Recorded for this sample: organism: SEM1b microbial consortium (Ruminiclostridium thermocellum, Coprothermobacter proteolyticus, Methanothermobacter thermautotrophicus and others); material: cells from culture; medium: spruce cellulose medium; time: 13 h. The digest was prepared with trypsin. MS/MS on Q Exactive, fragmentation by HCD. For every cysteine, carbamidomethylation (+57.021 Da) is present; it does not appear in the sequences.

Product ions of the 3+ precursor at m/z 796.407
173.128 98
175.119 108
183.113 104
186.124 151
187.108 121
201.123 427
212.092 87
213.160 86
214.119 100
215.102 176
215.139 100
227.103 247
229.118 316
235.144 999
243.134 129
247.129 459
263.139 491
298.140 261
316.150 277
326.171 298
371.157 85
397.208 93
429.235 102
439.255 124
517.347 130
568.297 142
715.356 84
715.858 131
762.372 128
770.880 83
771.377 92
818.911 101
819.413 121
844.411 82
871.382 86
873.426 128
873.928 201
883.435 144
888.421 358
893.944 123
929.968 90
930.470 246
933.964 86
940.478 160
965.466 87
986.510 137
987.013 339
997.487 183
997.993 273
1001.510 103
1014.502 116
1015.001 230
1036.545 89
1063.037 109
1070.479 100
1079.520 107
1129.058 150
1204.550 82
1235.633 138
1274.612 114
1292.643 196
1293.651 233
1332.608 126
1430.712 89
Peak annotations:
229.118  y2-H2O
235.144  a2
247.129  y2
263.139  b2
326.171  internal PEV
439.255  internal PEVL
568.297  internal PEVLE
1014.502  b18^2+
1015.001  b18^2+ M+1
1063.037  y19^2+
1204.550  b11
1332.608  b12
Leading candidate: VYAGPEHNHQAQKPEVLELDI
Match confidence: fairly high, 90%
Modified residues: none | Monoisotopic mass: 2386.1917 Da | Backbone bonds with an ion: 5 of 20 | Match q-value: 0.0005 | Protein's organism: Thermoclostridium stercorarium | Order not fixed by the main ion series: V1-Y2, A3-A11, K13-E18, D20-I21